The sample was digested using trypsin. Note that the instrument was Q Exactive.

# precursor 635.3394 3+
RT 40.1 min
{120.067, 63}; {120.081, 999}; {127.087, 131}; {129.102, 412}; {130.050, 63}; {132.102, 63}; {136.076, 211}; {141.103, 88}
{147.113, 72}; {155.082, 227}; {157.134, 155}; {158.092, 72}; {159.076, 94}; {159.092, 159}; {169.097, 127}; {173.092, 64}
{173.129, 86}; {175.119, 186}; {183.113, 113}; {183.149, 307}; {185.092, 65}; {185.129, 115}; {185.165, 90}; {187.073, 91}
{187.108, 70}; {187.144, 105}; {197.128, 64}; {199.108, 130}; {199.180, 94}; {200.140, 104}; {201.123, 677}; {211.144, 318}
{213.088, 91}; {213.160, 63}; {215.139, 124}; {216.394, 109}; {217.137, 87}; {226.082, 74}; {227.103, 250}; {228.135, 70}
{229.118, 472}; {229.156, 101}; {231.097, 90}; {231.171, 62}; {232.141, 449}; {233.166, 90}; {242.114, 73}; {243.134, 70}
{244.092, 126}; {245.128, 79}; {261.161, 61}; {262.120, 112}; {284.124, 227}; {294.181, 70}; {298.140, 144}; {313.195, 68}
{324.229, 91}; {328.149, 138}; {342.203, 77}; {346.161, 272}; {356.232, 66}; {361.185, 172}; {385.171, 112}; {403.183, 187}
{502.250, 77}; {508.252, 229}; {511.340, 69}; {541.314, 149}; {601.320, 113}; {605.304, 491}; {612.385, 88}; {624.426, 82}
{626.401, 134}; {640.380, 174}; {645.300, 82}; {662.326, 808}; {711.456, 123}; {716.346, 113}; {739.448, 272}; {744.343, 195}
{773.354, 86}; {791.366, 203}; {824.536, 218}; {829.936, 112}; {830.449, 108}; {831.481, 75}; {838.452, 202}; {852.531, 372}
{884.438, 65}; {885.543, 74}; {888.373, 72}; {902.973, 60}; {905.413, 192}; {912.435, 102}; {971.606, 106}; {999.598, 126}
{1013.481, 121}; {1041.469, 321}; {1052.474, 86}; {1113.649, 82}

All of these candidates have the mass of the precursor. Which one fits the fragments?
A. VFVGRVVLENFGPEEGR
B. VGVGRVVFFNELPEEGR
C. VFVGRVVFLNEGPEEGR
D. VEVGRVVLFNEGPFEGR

Final answer: D, VEVGRVVLFNEGPFEGR.

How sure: 99%
Peak identities:
y1 +R	175.119
y2 +G	232.141
y3 +E	361.185
y4 +F	508.252
y5 +P	605.304
y6 +G	662.326
y7 +E	791.366
y8 +N	905.413
y9 +F	1052.474
y15^2+	838.452
y16^2+ +E	902.973
b2 +VE	229.118
b5 +VGR	541.314
b6 +V	640.380
b7 +V	739.448
b8 +L	852.531
b9 +F	999.598
b10 +N	1113.649
y1-17	158.092
y6-17	645.300
y7-18	773.354
y15-17^2+	829.936
a2	201.123
a6	612.385
a7	711.456
a8	824.536
a9	971.606
int(GP-28)	127.087
int(GP)	155.082
int(EG-28)	159.076
int(VL-28)	185.165
int(EG)	187.073
int(VL)	213.160
int(NE-18)	226.082
int(LF-28)	233.166
int(NE)	244.092
int(PF)	245.128
int(LF)	261.161
int(FN)	262.120
int(EGP)	284.124
immonium F	120.081